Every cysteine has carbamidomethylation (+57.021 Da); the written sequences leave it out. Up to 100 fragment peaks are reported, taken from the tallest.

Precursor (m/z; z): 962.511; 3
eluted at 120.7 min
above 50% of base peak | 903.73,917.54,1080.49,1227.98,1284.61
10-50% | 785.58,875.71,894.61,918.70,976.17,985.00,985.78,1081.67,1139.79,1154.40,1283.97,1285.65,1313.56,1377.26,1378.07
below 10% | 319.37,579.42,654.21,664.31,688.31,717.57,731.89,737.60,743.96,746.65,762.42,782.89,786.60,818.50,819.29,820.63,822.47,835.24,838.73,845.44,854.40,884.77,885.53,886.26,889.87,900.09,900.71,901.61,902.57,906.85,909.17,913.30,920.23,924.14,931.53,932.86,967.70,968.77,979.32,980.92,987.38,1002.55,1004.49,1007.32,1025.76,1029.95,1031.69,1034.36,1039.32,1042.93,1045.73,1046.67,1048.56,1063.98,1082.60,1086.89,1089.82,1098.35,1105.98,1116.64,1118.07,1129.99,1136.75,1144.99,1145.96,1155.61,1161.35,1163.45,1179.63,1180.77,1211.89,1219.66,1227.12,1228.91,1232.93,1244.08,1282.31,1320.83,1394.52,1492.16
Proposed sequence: DSPVFGSKLALQTFSQVYPKLFIGEN
Confidence: 99%
Alternative assignments: -
Modifications: none; Chemical formula: C135H205N31O39; Calculated mass: 2884.5011 Da; Explained intensity: 55%; Bonds covered: 10 of 25; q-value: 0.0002; Protein's organism: Schizosaccharomyces pombe; Observed mass: 2884.511 Da
Interpreted peaks: y8 at 917.54; y9 at 1080.49; y10 at 1179.63; b8 at 818.50; b9 at 931.53; b10 at 1002.55; b17^2+ at 903.73; b18^2+ at 985.00; b21^2+ at 1154.40; b22^2+ at 1227.98; b23^2+ at 1284.61; b24^3+ at 875.71; b14-H2O^2+ at 737.60; b17-H2O^2+ at 894.61; b18-H2O^2+ at 976.17; y8 iso1 at 918.70; y9 iso1 at 1081.67; y10 iso1 at 1180.77

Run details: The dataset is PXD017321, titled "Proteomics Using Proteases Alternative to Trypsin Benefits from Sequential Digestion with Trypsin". The sample derives from Schizosaccharomyces pombe OY26. Fragment spectra were generated by CID and measured on LTQ Orbitrap Elite. Fragment tolerance: 0.5 m/z.